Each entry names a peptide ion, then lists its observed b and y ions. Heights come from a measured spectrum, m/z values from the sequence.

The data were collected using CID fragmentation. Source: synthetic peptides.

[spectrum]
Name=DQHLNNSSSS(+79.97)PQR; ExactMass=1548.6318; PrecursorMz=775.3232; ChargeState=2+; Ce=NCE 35
# m/z (Th)	rel. int.	Ion
381.15	11.0	b3
400.23	24.0	y3
494.24	9.0	b4
567.23	3.0	y4
608.28	4.0	b5
654.26	31.0	y5
717.81	100.0	y12^2
722.32	10.0	b6
741.29	3.0	y6
809.35	3.0	b7
828.32	4.0	y7
896.39	3.0	b8
942.37	8.0	y8
983.42	2.0	b9
1056.41	13.0	y9
1150.42	1.0	b10
1169.49	10.0	y10
1375.53	2.0	b12

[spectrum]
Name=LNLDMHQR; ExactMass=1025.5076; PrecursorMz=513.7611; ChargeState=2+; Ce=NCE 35
# m/z (Th)	rel. int.	Ion
175.12	9.0	y1
228.13	61.0	b2
286.14	10.0	y4^2
303.18	39.0	y2
341.22	13.0	b3
343.66	7.0	y5^2
400.20	75.0	y6^2
426.71	2.0	b7^2
440.24	52.0	y3
456.25	27.0	b4
457.22	79.0	y7^2
571.28	56.0	y4
587.29	7.0	b5
686.30	100.0	y5
724.34	29.0	b6
799.39	91.0	y6
852.40	17.0	b7
913.43	6.0	y7

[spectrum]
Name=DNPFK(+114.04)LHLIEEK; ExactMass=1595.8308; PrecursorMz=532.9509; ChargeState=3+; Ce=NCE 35
# m/z (Th)	rel. int.	Ion
230.08	11.0	b2
276.16	7.0	y2
384.72	2.0	y6^2
441.26	8.0	y7^2
483.74	2.0	b7^2
518.28	4.0	y4
562.33	4.0	y8^2
631.37	3.0	y5
635.86	6.0	y9^2
661.35	7.0	b10^2
684.39	100.0	y10^2
741.41	1.0	y11^2

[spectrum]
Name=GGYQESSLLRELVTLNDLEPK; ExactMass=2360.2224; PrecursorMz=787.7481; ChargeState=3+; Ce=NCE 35
# m/z (Th)	rel. int.	Ion
244.17	8.0	y2
373.21	8.0	y3
486.29	1.0	y4
546.28	2.0	b10^2
601.32	4.0	y5
610.80	5.0	b11^2
622.25	1.0	b6
635.85	1.0	y11^2
667.34	16.0	b12^2
709.28	2.0	b7
713.90	4.0	y12^2
715.36	14.0	y6
716.88	20.0	b13^2
767.40	11.0	b14^2
770.44	9.0	y13^2
822.36	3.0	b8
823.94	4.0	b15^2
828.45	7.0	y7
870.50	2.0	y15^2
880.96	2.0	b16^2
914.01	3.0	y16^2
929.49	19.0	y8
935.45	4.0	b9
938.48	5.0	b17^2
978.54	4.0	y17^2
995.02	53.0	b18^2
1028.56	11.0	y9
1042.57	3.0	y18^2
1059.54	100.0	b19^2
1091.55	1.0	b10
1220.59	1.0	b11
1333.67	2.0	b12
1432.74	2.0	b13

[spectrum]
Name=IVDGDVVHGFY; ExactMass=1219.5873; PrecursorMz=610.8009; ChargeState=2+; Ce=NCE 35
# m/z (Th)	rel. int.	Ion
182.08	3.0	y1
213.16	12.0	b2
328.19	5.0	b3
329.15	2.0	y2
386.17	1.0	y3
500.24	4.0	b5
504.72	3.0	y9^2
520.26	20.0	b10^2
523.23	8.0	y4
554.26	2.0	y10^2
599.30	2.0	b6
622.30	9.0	y5
698.37	5.0	b7
721.37	7.0	y6
835.43	4.0	b8
836.39	5.0	y7
892.45	2.0	b9
893.42	15.0	y8
1008.44	100.0	y9
1039.52	31.0	b10

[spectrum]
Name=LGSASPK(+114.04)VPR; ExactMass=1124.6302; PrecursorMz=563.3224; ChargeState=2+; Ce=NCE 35
# m/z (Th)	rel. int.	Ion
171.11	1.0	b2
175.12	3.0	y1
258.14	5.0	b3
272.17	27.0	y2
329.18	5.0	b4
355.72	19.0	y5^2
371.24	12.0	y3
399.24	18.0	y6^2
416.21	13.0	b5
427.74	1.0	b8^2
434.75	4.0	y7^2
478.27	16.0	y8^2
506.78	28.0	y9^2
513.27	3.0	b6
613.38	5.0	y4
710.43	100.0	y5
755.40	5.0	b7
797.46	41.0	y6
854.47	17.0	b8
868.50	4.0	y7
955.53	2.0	y8
1012.55	1.0	y9

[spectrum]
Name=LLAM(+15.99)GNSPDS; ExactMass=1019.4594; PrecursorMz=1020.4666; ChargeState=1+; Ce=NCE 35
# m/z (Th)	rel. int.	Ion
318.13	3.0	y3
405.16	3.0	y4
445.25	3.0	b4
502.27	4.0	b5
576.23	9.0	y6
616.31	9.0	b6
703.34	44.0	b7
723.26	28.0	y7
794.30	41.0	y8
800.40	3.0	b8
915.42	100.0	b9

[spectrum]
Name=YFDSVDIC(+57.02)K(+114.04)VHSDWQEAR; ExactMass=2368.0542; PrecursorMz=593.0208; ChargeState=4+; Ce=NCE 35
# m/z (Th)	rel. int.	Ion
246.16	3.0	y2
311.14	6.0	b2
375.20	3.0	y3
426.17	2.0	b3
503.26	2.0	y4
510.57	2.0	y11^3
513.20	1.0	b4
514.73	3.0	y8^2
548.26	20.0	y12^3
560.92	3.0	b13^3
564.27	7.0	y9^2
586.61	1.0	y13^3
612.27	1.0	b5
619.63	6.0	y14^3
622.94	1.0	b14^3
648.64	11.0	y15^3
665.63	1.0	b15^3
685.33	8.0	y10^2
686.98	100.0	y16^3
689.34	3.0	y5
708.64	2.0	b16^3
727.29	5.0	b6
732.32	1.0	b17^3
736.00	16.0	y17^3
765.35	11.0	y11^2
821.89	4.0	y12^2
840.38	2.0	b7
879.40	11.0	y13^2
891.40	1.0	y7
928.94	1.0	y14^2
972.46	1.0	y15^2

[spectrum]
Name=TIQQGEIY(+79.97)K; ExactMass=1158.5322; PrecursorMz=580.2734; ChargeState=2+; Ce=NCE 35
# m/z (Th)	rel. int.	Ion
215.14	13.0	b2
343.20	10.0	b3
390.14	16.0	y2
409.18	1.0	y6^2
471.26	8.0	b4
473.21	100.0	y7^2
503.23	14.0	y3
528.28	3.0	b5
529.75	5.0	y8^2
632.27	3.0	y4
657.32	3.0	b6
689.29	38.0	y5
770.40	5.0	b7
817.35	11.0	y6
945.41	26.0	y7
1013.43	3.0	b8

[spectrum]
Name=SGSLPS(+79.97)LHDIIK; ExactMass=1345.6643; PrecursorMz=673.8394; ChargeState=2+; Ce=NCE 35
# m/z (Th)	rel. int.	Ion
232.09	2.0	b3
260.20	1.0	y2
345.18	2.0	b4
373.28	2.0	y3
430.19	2.0	b8^2
453.23	7.0	y7^2
488.31	3.0	y4
501.75	7.0	y8^2
544.24	3.0	b10^2
558.30	5.0	y9^2
600.79	1.0	b11^2
601.81	2.0	y10^2
609.23	3.0	b6
625.37	100.0	y5
630.32	3.0	y11^2
859.37	1.0	b8
905.45	7.0	y7
974.40	1.0	b9
1002.50	10.0	y8
1087.48	1.0	b10
1200.57	3.0	b11

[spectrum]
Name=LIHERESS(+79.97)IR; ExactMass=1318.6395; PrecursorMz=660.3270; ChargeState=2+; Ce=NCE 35
# m/z (Th)	rel. int.	Ion
227.18	3.0	b2
288.20	100.0	y2
325.19	1.0	b5^2
364.23	6.0	b3
389.71	1.0	b6^2
414.19	6.0	y6^2
433.23	1.0	b7^2
455.20	13.0	y3
478.71	5.0	y7^2
493.28	27.0	b4
516.73	3.0	b8^2
542.23	15.0	y4
547.24	67.0	y8^2
573.27	14.0	b9^2
603.78	25.0	y9^2
649.38	23.0	b5
671.28	2.0	y5
778.42	54.0	b6
827.38	17.0	y6
865.45	16.0	b7
956.42	8.0	y7
1032.45	3.0	b8
1093.48	4.0	y8
1145.54	6.0	b9